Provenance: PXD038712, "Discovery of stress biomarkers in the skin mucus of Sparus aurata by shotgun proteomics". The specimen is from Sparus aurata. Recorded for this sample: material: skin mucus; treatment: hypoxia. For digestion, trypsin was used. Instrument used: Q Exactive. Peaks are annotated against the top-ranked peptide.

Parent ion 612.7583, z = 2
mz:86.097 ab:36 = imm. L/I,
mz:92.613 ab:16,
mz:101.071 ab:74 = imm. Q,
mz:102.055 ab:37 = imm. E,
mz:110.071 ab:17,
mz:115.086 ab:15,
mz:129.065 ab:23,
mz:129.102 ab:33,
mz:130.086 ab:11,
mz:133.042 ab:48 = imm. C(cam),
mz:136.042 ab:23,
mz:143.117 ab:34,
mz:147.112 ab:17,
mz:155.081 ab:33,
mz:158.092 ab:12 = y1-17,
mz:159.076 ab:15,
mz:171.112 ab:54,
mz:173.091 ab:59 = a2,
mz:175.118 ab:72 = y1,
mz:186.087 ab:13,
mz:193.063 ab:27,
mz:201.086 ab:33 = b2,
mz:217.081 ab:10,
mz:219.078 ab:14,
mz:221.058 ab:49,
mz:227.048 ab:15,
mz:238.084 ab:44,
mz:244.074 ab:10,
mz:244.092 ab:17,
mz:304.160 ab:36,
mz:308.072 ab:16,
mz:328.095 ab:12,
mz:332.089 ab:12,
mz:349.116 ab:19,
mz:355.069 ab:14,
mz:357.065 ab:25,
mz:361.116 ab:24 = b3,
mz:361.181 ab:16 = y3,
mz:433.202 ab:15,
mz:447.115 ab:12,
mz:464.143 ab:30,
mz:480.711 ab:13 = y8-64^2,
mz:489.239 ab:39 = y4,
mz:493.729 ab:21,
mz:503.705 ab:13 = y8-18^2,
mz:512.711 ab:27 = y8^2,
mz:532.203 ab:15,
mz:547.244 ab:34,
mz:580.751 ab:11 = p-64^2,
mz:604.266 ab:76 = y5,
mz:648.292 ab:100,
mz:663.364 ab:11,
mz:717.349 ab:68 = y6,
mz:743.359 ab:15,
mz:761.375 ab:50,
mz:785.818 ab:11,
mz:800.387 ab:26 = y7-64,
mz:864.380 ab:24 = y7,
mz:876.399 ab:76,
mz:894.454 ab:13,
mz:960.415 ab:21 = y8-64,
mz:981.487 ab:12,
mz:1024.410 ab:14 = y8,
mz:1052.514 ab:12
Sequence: AEC(cam)M(ox)LDQADR - fairly high
Explained intensity: 41%; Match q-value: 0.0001; Taxon: Sparus aurata; Stretches of unproven order: A1-E2, A8-D9